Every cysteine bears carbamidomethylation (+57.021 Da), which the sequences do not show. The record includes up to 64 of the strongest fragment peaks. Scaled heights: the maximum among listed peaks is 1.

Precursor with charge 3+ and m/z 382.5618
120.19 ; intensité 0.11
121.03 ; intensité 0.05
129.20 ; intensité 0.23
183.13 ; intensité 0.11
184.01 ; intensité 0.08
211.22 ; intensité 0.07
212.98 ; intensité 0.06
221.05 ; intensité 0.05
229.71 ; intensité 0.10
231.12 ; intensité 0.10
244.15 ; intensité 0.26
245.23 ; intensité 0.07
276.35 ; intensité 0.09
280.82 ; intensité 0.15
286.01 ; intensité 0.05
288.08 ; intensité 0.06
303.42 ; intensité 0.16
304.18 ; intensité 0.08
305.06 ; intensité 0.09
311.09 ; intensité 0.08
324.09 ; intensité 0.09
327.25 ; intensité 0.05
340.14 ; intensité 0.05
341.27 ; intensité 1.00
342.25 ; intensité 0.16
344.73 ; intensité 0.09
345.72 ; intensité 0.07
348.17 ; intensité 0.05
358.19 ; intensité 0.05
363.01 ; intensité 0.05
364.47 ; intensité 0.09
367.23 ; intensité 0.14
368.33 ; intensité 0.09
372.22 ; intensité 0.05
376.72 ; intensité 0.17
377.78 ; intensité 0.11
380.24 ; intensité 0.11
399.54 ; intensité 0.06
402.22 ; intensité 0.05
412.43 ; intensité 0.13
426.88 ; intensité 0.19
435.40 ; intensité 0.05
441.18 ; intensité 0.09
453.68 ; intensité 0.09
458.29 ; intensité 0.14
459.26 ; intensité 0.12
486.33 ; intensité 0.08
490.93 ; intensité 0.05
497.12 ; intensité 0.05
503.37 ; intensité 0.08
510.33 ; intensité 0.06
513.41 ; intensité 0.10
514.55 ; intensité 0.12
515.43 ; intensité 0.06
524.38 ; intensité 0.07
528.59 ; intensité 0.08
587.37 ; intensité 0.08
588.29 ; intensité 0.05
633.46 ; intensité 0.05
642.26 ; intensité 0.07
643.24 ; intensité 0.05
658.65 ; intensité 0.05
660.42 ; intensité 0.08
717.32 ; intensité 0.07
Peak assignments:
y3	341.27
y2	244.15
y1-H2O	129.20
precursor-H2O^3	376.72
y4	412.43
Imm-F	120.19
y5	513.41
b2	276.35
y6	660.42
b4	486.33
b5	633.46
Best candidate: FKPIFTAPPK
Match confidence: very strong, 99%
Mods: none
Elemental formula: C58H88N12O12
Monoisotopic mass: 1144.6645 Da
Precursor error: -0.8 ppm
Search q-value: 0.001
Termini: one end was not made by the enzyme
Stretches of unproven order: F1-K2, P3-I4, P9-K10

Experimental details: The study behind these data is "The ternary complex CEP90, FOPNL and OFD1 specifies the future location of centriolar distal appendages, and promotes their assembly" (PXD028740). Taxonomy: Homo sapiens. The protein sample was treated with trypsin for digestion. Instrument and fragmentation method: Orbitrap Fusion, CID. MS2 resolution: low (0.5 m/z tolerance).